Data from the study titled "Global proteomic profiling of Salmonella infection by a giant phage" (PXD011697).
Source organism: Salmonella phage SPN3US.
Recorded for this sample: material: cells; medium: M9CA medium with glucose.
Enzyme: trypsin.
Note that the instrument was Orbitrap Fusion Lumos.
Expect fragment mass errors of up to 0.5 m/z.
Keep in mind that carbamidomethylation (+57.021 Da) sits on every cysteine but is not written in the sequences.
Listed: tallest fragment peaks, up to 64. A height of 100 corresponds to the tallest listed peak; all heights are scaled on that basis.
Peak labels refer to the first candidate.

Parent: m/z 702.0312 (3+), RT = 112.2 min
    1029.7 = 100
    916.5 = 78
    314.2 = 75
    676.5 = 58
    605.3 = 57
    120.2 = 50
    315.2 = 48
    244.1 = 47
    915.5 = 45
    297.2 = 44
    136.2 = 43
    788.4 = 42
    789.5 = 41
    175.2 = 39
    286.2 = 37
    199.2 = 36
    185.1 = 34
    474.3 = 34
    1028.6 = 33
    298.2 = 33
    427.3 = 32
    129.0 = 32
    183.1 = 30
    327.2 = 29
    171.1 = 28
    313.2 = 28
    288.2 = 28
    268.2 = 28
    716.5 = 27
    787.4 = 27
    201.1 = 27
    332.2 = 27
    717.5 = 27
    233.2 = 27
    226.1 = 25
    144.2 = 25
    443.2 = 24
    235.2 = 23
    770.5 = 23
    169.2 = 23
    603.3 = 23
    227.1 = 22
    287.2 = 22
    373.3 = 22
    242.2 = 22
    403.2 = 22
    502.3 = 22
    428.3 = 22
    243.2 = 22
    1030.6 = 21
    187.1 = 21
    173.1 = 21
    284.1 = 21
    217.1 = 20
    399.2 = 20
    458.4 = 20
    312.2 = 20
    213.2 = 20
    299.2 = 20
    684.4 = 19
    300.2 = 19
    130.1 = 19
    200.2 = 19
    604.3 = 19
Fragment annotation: 676.5 [y6+], 605.3 [y5+], 120.2 [immonium F], 244.1 [b3+], 297.2 [b4-H2O+], 789.5 [y7+], 175.2 [y1+], 129.0 [b2+], 288.2 [y2+], 226.1 [b3-H2O+]
Suggested sequence: GADAPGIAM(ox)TDGEILAGIFLR - 0.90
Formula: C92H150N24O30S
Neutral mass: 2103.072 Da